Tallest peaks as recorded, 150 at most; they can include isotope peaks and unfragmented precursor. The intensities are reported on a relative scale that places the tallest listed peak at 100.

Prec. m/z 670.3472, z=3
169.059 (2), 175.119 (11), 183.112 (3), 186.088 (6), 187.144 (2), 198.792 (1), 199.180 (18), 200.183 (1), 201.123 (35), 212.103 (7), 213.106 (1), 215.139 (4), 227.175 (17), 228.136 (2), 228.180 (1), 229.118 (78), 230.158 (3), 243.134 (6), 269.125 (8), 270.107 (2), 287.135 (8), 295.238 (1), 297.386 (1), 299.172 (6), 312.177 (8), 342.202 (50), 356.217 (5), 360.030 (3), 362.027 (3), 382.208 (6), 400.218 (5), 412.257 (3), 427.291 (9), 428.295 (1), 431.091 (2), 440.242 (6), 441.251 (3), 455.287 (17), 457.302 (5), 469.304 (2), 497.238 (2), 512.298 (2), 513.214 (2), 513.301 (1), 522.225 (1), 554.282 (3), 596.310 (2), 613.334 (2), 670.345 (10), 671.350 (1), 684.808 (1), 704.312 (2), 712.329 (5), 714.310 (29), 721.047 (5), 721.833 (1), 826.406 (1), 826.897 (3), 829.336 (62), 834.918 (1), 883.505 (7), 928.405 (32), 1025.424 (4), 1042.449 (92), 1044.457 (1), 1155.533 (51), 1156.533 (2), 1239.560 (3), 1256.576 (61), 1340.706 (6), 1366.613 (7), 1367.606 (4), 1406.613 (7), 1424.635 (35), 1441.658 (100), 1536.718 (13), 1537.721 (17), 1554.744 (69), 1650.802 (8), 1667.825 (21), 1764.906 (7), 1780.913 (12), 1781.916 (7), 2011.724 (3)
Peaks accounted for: 175.119 y1 +R; 312.177 y2 +H; 554.282 y4 +NQ; 714.310 y5 +C[Carbamidomethyl]; 829.336 y6 +D; 928.405 y7 +V; 1042.449 y8 +N; 1155.533 y9 +L; 1256.576 y10 +T; 1441.658 y12 +GQ; 1554.744 y13 +I; 1667.825 y14 +L; 1780.913 y15 +L; 229.118 b2 +VE; 342.202 b3 +L; 455.287 b4 +L; 1025.424 y8-NH3; 513.214 y8-NH3++; 1239.560 y10-NH3; 1424.635 y12-NH3; 712.329 y12-H2O++; 1537.721 y13-NH3; 1650.802 y14-NH3; 201.123 a2; 427.291 a4; 670.345 precursor+++; 186.088 internal-GQ; 187.144 internal-TL-CO; 199.180 internal-LL-CO; 215.139 internal-TL; 227.175 internal-LL; 228.136 internal-LN; 243.134 internal-EL; 269.125 internal-GQT-H2O; 287.135 internal-GQT; 299.172 internal-IGQ; 356.217 internal-ELL; 400.218 internal-IGQT; 412.257 internal-LIGQ; 469.304 internal-ELLI; 200.183 internal-LL-CO iso1; 228.180 internal-LL iso1; 428.295 a4 iso1; 1156.533 y9 iso1; 1781.916 y15 iso1
Leading candidate: VELLIGQTLNVDC[Carbamidomethyl]NQHR
Estimated probability: 99%
Lower-ranked matches: none in contention
Molecular formula: C84H141N27O28S
Calculated monoisotopic mass: 2008.0160 Da
Error: +1.9 ppm
Share of listed intensity explained: 88%
Cleavages seen: 13 of 16
Neutral mass: 2008.020 Da
Stretches of unproven order: V1-E2, G6-Q7, N14-Q15

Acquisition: The sample is from Salmonella enterica subsp. enterica serovar Typhimurium str. 14028S. The sample: strain: 14028s (NCTC 12023); genotype: wild type; material: whole cell lysate; treatment: growth temperature 20 °C; medium: LB medium. Protease used: trypsin. Acquired on Q Exactive.